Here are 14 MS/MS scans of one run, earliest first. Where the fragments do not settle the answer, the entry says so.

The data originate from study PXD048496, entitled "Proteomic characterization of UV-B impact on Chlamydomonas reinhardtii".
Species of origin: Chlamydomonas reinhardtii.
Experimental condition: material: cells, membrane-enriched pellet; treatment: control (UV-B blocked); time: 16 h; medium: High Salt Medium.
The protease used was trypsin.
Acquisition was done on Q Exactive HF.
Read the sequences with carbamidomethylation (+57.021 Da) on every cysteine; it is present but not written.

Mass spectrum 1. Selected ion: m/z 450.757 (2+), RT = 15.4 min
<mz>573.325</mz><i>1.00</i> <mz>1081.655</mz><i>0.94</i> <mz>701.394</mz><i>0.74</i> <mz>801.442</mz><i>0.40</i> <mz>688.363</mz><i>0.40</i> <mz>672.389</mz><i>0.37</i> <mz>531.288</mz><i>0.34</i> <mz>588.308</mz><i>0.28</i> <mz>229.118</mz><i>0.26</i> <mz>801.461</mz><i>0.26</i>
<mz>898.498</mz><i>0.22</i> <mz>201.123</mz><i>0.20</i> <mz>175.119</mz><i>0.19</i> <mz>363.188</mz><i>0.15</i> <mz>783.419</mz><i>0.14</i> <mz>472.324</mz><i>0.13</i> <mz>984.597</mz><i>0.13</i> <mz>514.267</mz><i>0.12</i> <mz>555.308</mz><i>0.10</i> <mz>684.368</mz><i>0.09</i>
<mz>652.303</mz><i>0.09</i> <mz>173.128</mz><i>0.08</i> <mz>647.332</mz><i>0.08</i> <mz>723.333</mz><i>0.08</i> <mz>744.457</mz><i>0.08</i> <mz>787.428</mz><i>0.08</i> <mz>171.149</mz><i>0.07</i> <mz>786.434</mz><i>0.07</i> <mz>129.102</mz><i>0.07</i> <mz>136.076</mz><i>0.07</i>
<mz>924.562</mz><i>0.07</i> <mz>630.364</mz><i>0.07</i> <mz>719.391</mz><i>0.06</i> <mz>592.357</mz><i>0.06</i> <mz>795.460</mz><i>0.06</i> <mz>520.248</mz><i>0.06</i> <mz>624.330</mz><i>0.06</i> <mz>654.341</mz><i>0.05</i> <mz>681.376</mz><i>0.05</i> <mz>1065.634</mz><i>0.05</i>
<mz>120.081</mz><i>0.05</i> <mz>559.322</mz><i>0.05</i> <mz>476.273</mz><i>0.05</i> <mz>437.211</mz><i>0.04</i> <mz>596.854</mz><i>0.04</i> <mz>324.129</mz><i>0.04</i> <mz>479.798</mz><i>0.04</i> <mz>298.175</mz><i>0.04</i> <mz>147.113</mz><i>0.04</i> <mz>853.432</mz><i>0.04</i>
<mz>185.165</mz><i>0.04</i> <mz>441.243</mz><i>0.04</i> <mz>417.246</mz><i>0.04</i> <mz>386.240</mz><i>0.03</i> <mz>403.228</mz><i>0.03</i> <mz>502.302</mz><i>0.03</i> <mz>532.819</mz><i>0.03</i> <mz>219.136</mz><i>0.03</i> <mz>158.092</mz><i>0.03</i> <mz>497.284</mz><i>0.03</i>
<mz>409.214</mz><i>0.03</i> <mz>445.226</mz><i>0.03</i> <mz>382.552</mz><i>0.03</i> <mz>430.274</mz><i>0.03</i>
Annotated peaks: y1 +K at 147.11; y3 +SE at 363.19; y4 +L at 476.27; y5 +P at 573.33; y6 +V at 672.39; y7 +E at 801.44; b2 +VE at 229.12; y1-18 at 129.10; y5-18 at 555.31; y7-18 at 783.42; a2 at 201.12; PLS internal at 298.18
Potential peptides:
* VEVPLSEK - very likely, 95%
Molecular formula: C40H69N9O14
Protein: Uncharacterized protein (CHLRE_12g509750v5, A8IKI9)
Protein positions: 49-56
Protein's organism: Chlamydomonas reinhardtii
Order not fixed by the main ion series: S6-E7

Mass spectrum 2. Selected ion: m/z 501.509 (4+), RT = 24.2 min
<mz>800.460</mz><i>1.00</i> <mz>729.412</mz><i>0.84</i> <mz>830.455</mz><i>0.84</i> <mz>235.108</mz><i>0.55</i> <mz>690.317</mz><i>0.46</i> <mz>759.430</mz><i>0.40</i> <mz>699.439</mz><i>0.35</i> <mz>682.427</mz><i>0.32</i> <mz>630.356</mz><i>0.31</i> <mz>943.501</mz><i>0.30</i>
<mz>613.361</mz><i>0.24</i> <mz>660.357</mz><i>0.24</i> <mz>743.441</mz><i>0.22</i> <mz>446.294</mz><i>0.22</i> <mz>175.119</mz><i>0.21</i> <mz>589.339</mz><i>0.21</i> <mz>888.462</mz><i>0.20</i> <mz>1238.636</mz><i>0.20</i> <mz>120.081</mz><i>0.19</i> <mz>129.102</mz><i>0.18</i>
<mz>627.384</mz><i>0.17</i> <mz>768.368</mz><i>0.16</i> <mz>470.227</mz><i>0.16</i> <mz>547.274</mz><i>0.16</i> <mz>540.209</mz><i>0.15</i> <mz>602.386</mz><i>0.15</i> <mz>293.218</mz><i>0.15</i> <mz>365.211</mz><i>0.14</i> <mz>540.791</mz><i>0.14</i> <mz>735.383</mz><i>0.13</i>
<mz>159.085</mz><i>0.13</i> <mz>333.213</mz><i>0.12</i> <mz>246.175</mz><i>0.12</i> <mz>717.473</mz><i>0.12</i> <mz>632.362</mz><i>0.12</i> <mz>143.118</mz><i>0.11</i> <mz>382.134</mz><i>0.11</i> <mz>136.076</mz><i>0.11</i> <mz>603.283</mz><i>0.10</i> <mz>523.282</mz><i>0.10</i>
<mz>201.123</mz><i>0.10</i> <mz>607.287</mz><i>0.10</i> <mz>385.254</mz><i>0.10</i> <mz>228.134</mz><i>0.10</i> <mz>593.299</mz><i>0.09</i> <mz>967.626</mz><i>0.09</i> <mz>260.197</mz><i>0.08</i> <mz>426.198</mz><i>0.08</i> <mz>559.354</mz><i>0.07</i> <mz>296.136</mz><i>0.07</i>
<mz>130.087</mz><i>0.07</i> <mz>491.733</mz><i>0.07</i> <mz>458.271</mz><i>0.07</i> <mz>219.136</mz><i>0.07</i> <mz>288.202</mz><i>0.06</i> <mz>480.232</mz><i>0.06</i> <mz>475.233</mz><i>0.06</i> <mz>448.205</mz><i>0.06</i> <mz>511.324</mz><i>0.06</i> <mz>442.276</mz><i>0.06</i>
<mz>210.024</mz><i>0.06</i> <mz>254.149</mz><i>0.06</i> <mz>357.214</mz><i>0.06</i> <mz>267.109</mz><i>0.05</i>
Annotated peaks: y1 +R at 175.12; y2 +L at 288.20; y5 +IDN at 630.36; y6^2 +V at 365.21; y7 +A at 800.46; immonium F at 120.08
Potential peptides:
* QEEQLFADLEAVIDNLR - toss-up, 50%

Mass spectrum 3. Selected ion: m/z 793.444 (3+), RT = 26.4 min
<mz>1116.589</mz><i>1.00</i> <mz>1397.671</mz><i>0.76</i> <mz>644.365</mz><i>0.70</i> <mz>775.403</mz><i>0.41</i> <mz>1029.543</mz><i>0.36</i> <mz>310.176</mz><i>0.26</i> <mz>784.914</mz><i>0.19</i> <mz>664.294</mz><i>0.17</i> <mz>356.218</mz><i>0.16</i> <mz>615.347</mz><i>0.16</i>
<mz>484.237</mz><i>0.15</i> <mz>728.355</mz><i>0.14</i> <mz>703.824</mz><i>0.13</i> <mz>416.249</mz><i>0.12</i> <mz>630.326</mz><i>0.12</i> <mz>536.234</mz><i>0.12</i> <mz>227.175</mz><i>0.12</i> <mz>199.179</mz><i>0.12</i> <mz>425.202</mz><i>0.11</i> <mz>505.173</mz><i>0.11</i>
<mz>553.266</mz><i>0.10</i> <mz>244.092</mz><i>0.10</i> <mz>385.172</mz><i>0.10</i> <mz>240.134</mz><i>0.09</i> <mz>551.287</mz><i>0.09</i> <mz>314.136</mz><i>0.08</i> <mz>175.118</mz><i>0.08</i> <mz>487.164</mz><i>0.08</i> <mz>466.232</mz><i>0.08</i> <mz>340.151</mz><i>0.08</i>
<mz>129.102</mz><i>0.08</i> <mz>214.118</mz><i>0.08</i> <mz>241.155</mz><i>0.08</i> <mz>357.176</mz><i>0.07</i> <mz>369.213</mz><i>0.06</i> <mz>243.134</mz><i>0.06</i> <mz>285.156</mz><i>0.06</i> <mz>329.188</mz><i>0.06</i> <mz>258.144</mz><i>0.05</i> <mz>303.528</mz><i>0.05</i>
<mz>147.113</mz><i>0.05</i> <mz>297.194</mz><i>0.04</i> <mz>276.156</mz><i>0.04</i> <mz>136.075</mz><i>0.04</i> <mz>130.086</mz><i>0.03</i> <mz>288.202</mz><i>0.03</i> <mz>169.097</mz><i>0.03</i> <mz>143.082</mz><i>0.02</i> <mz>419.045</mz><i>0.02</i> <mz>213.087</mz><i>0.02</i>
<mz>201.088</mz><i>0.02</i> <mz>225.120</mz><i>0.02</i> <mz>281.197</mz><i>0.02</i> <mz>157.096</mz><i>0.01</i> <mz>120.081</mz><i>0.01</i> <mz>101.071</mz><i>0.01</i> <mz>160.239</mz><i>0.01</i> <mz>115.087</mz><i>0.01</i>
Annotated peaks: -
Potential peptides: none found

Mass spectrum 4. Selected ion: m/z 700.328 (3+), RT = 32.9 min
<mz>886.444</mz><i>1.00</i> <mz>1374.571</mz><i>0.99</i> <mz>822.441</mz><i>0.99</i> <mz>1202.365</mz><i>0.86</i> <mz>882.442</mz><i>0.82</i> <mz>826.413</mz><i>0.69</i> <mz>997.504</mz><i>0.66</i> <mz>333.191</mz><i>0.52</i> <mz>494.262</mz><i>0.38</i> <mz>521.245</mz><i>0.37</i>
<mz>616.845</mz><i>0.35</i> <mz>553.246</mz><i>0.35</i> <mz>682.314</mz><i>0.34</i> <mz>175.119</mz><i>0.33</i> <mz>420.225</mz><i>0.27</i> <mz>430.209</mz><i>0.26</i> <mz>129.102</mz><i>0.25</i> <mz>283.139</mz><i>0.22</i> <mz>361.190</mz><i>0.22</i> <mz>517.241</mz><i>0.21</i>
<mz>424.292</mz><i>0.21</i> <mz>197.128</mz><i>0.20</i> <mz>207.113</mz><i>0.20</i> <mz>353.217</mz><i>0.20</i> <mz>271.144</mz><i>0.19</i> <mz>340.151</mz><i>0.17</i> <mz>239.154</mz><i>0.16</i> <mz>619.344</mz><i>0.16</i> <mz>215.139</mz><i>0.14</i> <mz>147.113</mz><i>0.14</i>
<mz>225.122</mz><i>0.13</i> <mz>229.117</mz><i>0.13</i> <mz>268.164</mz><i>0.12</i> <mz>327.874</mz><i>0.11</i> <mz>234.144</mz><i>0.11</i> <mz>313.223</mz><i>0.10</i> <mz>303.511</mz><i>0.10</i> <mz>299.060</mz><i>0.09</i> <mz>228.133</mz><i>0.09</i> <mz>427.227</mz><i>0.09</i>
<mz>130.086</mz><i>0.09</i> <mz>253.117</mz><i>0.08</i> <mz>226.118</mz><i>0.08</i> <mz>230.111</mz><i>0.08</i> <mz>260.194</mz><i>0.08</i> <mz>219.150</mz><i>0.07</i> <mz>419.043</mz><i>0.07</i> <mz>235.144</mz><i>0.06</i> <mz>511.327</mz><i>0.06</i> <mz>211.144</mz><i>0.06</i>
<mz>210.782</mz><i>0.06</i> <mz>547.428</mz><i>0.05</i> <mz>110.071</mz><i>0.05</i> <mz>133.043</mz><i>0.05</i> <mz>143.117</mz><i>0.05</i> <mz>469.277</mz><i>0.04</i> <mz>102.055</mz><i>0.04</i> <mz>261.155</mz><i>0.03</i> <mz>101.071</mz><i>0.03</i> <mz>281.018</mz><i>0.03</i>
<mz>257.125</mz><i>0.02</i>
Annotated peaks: -
Potential peptides: no peptide assigned

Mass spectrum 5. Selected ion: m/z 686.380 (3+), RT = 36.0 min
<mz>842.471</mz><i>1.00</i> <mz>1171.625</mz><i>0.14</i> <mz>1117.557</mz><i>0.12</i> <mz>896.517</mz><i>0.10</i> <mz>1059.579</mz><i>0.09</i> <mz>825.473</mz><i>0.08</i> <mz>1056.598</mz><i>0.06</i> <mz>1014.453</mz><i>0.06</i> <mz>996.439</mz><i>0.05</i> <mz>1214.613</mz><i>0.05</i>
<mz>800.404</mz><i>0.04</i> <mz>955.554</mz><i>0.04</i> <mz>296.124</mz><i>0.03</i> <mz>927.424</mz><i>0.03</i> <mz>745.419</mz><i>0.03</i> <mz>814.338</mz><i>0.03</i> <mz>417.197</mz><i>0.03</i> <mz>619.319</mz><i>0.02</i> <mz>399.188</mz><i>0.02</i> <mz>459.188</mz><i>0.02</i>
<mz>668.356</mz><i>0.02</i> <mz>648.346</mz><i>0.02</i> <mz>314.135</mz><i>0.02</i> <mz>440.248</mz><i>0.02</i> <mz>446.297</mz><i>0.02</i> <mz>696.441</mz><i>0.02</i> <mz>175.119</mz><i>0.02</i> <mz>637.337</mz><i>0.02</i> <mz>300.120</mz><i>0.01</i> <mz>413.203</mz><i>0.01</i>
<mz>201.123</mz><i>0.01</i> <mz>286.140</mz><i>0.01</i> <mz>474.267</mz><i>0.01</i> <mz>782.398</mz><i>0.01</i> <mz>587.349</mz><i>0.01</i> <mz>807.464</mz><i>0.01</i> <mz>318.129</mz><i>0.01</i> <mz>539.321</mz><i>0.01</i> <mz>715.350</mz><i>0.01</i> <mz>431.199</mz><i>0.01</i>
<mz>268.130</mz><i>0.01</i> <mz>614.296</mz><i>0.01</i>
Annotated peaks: -
Potential peptides: unknown
A peptide near this m/z would explain some peaks: VTDTLPSALAVER, charge 2, m/z 686.38; its peaks: y1 at 175.12; b2 at 201.12; b4 at 417.20; y4 at 474.27; y5 at 587.35; y7 at 745.42; y8 at 842.47; y9 at 955.55; y10 at 1056.60; y11 at 1171.63

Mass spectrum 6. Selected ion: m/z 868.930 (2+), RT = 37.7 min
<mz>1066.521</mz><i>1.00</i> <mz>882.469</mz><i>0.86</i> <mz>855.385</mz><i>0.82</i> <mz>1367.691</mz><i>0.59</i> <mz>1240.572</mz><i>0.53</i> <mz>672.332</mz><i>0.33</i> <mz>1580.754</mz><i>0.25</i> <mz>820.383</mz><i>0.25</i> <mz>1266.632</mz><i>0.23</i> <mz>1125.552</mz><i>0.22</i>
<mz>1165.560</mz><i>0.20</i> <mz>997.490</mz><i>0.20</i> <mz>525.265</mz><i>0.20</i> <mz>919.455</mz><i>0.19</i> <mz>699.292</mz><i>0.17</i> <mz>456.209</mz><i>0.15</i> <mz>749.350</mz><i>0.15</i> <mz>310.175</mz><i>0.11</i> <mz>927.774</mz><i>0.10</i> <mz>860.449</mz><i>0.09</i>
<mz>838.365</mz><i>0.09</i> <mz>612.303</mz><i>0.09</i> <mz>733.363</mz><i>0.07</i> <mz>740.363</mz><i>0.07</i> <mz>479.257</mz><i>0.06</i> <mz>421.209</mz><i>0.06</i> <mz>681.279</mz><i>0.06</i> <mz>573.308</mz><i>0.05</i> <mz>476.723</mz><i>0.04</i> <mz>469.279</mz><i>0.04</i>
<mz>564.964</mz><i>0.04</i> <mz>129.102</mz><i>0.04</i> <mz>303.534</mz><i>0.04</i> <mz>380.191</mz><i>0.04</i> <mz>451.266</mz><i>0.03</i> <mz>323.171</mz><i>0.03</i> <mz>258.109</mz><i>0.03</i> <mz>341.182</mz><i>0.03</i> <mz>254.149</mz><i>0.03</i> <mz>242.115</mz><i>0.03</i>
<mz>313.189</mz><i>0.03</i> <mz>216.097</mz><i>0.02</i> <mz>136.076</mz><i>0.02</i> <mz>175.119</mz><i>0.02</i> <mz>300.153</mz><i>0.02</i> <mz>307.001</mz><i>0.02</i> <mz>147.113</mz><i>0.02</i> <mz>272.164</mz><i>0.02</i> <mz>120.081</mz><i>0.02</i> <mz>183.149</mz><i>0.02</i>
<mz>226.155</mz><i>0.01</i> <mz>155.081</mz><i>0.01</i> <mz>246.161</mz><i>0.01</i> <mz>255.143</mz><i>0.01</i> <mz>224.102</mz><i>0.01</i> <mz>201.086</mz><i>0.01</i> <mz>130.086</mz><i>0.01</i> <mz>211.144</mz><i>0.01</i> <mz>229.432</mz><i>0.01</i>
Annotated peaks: -
Potential peptides: not identified

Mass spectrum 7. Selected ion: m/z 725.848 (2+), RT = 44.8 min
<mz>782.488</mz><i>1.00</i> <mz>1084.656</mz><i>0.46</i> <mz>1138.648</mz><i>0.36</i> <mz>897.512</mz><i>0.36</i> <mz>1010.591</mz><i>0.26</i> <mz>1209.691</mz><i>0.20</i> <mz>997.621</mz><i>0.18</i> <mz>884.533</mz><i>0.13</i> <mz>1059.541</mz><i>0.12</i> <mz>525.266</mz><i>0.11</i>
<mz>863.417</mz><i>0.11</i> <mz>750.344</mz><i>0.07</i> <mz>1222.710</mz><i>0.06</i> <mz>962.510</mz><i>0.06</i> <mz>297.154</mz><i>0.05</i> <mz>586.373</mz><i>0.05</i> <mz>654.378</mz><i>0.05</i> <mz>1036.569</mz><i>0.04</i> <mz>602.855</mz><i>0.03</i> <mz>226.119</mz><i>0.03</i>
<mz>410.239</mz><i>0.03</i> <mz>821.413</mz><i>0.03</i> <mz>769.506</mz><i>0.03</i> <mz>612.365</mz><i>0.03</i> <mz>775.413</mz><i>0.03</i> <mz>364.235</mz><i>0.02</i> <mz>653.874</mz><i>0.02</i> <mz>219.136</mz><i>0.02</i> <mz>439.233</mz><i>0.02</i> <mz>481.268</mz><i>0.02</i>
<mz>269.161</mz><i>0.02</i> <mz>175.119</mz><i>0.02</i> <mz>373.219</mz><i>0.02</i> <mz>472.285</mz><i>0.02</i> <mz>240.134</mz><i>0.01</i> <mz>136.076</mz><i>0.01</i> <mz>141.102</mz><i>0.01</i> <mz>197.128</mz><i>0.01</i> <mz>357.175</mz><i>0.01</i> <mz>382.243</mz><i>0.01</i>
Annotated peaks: -
Potential peptides: unknown

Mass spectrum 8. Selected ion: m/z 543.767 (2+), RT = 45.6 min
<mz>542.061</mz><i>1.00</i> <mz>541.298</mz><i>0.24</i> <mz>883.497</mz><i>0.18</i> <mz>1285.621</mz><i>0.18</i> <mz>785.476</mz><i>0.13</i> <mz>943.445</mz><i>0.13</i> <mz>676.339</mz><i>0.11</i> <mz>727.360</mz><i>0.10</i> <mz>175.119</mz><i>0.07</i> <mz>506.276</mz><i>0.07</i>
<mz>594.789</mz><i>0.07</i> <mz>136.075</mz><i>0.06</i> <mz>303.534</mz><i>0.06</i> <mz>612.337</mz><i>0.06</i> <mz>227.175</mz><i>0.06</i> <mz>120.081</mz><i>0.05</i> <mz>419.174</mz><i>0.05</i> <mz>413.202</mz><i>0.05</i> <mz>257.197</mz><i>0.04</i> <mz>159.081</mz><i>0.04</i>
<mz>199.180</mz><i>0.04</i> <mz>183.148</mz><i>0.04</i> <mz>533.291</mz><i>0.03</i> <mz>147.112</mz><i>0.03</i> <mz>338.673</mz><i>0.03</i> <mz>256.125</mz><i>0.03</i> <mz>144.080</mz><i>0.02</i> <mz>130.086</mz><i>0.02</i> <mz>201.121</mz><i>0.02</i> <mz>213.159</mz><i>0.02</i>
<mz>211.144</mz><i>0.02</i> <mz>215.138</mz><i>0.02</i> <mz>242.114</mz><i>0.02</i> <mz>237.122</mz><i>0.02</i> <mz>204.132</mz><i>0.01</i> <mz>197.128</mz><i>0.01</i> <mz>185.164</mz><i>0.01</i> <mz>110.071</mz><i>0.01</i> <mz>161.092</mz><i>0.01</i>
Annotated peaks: -
Potential peptides: unidentified

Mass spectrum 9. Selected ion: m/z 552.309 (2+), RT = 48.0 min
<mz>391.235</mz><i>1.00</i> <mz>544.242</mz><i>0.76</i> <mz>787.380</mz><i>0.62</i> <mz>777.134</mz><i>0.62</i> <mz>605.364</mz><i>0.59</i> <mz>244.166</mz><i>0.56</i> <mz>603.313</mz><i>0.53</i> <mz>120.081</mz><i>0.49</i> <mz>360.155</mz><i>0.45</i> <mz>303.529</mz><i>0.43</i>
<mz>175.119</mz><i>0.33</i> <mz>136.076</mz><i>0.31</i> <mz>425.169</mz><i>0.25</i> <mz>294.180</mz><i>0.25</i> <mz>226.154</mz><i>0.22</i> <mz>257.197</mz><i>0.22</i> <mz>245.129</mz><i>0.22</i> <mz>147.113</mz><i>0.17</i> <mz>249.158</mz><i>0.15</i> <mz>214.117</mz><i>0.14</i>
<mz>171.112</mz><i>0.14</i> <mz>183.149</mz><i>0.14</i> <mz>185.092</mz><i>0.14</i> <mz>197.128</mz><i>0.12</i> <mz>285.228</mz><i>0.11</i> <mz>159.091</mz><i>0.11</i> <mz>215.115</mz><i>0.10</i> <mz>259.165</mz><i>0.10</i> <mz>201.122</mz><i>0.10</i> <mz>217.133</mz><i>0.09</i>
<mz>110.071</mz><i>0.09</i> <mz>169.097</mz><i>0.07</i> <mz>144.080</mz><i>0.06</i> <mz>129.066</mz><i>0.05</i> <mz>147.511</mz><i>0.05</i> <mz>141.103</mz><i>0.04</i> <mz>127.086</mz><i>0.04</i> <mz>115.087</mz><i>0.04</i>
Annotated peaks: y1 +K at 147.11; y2 +F at 294.18; y3 +P at 391.24; y5 +TL at 605.36; b2 +VN at 214.12; immonium F at 120.08
Potential peptides:
* VNDGITLPFK - likely, 70%

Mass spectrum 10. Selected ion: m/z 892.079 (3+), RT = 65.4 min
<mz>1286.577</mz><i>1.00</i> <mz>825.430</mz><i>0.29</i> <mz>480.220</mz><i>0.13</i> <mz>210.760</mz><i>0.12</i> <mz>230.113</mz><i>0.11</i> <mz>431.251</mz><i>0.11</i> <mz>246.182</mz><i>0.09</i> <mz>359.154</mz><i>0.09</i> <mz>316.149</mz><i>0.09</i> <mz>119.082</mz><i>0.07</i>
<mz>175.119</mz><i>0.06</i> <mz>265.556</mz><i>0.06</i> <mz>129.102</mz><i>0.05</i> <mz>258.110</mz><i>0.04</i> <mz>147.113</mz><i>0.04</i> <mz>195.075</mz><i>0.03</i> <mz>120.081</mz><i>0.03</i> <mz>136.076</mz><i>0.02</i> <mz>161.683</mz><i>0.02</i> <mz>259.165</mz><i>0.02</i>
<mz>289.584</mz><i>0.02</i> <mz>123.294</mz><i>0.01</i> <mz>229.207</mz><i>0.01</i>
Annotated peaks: y1 +K at 147.11; y2 +V at 246.18; y11 at 1286.58; b2 +TQ at 230.11; b3 +E at 359.15; y1-18 at 129.10; QE internal at 258.11; immonium F at 120.08
Potential peptides:
* TQESLEEGCKLIDETM(ox)ASFQDVK - toss-up, 60%

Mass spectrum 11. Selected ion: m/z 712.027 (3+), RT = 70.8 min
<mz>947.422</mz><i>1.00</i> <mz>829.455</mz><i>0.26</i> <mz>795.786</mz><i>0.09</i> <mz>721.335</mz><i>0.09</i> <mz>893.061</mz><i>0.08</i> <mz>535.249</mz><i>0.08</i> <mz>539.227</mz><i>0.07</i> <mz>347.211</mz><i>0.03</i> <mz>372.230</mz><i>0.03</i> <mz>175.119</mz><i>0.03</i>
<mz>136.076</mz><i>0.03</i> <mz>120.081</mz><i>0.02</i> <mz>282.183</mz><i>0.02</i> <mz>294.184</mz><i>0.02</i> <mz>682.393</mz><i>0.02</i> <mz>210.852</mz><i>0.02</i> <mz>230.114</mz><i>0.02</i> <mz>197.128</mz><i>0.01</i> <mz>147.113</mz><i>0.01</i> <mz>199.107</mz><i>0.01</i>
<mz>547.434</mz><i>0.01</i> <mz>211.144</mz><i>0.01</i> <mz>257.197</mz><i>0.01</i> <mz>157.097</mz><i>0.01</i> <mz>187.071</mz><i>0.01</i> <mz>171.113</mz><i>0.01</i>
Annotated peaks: -
Potential peptides: not identified

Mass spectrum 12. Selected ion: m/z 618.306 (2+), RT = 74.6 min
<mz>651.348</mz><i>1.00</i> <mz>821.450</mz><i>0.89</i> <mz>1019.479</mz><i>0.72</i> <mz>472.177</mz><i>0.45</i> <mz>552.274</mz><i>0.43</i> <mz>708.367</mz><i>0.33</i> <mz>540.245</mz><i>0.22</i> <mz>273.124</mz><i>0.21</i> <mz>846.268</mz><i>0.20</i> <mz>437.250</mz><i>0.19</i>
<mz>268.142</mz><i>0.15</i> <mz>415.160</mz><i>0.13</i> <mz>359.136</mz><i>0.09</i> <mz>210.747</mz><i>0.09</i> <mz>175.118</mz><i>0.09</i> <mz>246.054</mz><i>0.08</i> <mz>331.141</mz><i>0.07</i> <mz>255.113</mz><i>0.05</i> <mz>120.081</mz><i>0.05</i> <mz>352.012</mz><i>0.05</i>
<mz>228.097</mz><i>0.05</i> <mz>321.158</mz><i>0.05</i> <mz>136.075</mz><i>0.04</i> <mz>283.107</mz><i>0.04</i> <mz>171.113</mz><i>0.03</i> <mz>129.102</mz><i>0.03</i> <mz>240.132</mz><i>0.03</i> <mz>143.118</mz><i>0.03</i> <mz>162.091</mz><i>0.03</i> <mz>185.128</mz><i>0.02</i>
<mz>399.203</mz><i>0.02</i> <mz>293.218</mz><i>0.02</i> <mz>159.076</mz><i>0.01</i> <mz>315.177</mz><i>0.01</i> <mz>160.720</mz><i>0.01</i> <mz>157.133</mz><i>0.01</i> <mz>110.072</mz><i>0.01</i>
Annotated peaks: -
Potential peptides: unassigned

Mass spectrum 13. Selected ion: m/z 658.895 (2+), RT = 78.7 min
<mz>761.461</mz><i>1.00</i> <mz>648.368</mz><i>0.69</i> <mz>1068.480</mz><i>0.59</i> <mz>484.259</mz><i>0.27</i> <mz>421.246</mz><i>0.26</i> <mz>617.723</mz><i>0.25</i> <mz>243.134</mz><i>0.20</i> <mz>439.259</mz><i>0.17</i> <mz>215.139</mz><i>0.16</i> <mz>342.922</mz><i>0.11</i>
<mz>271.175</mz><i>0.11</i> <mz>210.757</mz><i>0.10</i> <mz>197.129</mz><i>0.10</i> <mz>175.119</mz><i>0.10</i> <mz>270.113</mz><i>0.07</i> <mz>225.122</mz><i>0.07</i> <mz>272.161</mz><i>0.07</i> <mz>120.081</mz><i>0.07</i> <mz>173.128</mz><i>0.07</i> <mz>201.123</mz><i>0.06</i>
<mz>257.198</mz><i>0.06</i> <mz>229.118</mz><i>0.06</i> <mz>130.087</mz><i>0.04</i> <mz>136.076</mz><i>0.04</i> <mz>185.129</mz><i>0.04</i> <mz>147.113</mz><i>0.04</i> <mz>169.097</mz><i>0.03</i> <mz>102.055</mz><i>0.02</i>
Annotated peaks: y1 +K at 147.11; y6 at 648.37; y7 +L at 761.46; b2 +EL at 243.13; y1-17 at 130.09; b2-18 at 225.12; b4-18 at 439.26; a1 at 102.06; a2 at 215.14; TV-28 internal at 173.13; TV internal at 201.12; immonium F at 120.08
Potential peptides:
* ELLTVLGPSFIK - very likely, 90%
Molecular formula: C63H105N13O17
Protein: Protein kinase domain-containing protein (CHLRE_13g581850v5, A0A2K3D0E7)
Protein positions: 142-153
Protein's organism: Chlamydomonas reinhardtii
Order not fixed by the main ion series: E1-L2, L3-V5, G7-I11

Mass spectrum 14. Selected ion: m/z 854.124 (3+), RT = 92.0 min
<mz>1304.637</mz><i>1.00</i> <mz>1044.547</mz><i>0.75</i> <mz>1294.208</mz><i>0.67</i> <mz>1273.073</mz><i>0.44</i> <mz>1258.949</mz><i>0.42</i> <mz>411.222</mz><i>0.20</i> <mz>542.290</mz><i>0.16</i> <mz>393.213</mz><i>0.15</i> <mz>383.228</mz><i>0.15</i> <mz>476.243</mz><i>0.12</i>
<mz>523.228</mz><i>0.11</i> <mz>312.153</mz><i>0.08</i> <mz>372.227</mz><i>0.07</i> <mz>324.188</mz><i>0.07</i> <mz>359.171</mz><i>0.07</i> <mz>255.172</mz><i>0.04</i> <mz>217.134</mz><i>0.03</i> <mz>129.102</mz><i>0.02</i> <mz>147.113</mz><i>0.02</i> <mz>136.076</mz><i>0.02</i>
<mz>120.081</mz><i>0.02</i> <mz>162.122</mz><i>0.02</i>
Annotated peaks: -
Potential peptides: no reliable match